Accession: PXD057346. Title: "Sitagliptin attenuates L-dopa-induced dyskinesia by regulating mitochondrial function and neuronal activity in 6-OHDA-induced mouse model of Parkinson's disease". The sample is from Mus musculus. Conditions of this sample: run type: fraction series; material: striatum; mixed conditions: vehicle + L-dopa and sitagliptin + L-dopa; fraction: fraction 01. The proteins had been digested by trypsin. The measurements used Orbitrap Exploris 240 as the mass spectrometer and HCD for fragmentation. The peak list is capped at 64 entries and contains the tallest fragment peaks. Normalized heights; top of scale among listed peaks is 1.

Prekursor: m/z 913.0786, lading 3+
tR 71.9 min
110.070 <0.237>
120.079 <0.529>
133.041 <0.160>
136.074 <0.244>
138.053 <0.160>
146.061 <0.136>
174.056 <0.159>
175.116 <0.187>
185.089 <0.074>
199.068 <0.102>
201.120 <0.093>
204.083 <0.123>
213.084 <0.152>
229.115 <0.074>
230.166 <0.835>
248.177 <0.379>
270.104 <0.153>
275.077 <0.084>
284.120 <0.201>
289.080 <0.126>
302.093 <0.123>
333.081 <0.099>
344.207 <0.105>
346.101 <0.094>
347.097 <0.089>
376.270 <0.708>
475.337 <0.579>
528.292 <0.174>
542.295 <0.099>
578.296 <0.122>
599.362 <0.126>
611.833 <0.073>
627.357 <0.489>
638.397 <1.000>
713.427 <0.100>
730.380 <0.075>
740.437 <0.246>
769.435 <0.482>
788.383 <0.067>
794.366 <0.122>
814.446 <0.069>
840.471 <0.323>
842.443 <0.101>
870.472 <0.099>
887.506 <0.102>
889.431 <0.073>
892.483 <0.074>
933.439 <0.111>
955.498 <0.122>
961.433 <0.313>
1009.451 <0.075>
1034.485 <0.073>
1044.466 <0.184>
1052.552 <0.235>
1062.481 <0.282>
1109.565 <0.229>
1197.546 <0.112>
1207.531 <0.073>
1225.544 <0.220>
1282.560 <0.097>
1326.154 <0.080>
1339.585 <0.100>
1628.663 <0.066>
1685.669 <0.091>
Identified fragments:
  133.041 imm C(cam)
  136.074 imm Y
  146.061 a1
  174.056 b1
  185.089 int. PD-CO
  213.084 int. PD
  230.166 tag ion
  270.104 int. GPD
  275.077 int. GGC[Carbamidomethyl]
  284.120 int. EGP
  289.080 b2
  302.093 int. DGE
  346.101 b3
  347.097 int. GC[Carbamidomethyl]E
  376.270 y1
  475.337 y2
  638.397 y3
  769.435 y4
  840.471 y5
  933.439 a6
  955.498 y6
  961.433 b6
  1034.485 a7
  1044.466 b7-H2O
  1052.552 y7
  1062.481 b7
  1109.565 y8
  1197.546 a8
  1207.531 b8-H2O
  1225.544 b8
  1282.560 b9
  1339.585 b10
  1628.663 b12
  1685.669 b13
Call: [Acetyl]-MDGEEK[TMT6plex]TYGGC[Carbamidomethyl]EGPDAMYVK[TMT6plex] - firm
PTMs: acetylation on the N-terminus, a TMT 6/10/11-plex tag on K6, carbamidomethylation on C11 and a TMT 6/10/11-plex tag on K20
Chemical formula: C111[13C]8H183N25[15N]2O40S3
Calculated monoisotopic mass: 2736.2487 Da
Source protein: Elongin-C (Eloc, P83940)
Species: Mus musculus
Precursor neutral mass: 2736.214 Da
Residues the ladder does not order: E4-K6, C11-E12